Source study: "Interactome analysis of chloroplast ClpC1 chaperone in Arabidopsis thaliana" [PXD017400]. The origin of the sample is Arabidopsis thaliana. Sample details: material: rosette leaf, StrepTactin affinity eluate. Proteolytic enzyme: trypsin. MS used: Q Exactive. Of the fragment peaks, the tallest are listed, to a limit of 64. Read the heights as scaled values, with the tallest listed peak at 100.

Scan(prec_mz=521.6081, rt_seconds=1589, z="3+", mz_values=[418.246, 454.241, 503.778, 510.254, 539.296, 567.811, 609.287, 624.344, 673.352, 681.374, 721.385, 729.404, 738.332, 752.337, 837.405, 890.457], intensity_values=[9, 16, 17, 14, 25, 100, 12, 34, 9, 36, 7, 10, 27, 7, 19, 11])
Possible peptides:
* SNNLGAVGFLGDSRR | almost certain
Modified residues: none
Formula: C65H107N23O22
Monoisotopic mass: 1561.7961 Da
Error: +4.1 ppm
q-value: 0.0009
Order taken from the database: S1-N2, G8-D12, S13-R15
Fragment assignments:
m/z 418.246: y3
m/z 454.241: y8^2+
m/z 503.778: y9^2+
m/z 539.296: y10^2+
m/z 567.811: y11^2+
m/z 624.344: y12^2+
m/z 681.374: y13^2+
m/z 890.457: y8-NH3